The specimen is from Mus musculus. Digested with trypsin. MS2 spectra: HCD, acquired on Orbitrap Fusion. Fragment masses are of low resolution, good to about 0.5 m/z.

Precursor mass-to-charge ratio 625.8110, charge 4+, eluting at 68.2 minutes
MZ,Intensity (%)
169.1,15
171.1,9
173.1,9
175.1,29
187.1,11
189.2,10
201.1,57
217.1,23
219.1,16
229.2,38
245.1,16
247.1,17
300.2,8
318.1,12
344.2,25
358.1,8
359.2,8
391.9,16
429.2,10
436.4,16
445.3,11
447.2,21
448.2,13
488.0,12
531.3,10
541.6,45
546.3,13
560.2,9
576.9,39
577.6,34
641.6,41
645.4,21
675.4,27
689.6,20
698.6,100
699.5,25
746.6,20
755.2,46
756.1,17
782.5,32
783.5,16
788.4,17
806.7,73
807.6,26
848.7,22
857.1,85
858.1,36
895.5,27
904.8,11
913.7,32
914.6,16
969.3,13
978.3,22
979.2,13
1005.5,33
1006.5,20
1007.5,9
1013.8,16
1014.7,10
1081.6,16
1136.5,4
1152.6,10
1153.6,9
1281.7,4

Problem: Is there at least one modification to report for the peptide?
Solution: No, none to report.

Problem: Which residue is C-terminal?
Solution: It is arginine (R).

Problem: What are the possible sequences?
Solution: VEDMAELTCLNEASVLHNLKDR (high)

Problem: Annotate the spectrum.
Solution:
698.6  y12^2+
857.1  y15^2+
806.7  y14^2+
201.1  a2
755.2  y13^2+
541.6  y9^2+
641.6  y11^2+
576.9  y10^2+
229.2  b2
913.7  y16^2+
782.5  y6
175.1  y1
895.5  y7
344.2  b3
978.3  y17^2+
645.4  y5
447.2  a4
788.4  b7
1081.6  y9
783.5  y6 M+1
391.9  y6^2+
1013.8  y18^2+
546.3  b5
1152.6  y10
531.3  y4
1153.6  y10 M+1
1281.7  y11
1136.5  y20^2+

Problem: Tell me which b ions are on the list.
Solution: b2, b3, b5 and b7.

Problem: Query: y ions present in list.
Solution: y1, y4, y5, y6, y7, y9, y10, y11, y12, y13, y14, y15, y16, y17, y18 and y20.

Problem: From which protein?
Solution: Myosin-10 (Myh10, Q61879), residues 87 to 108.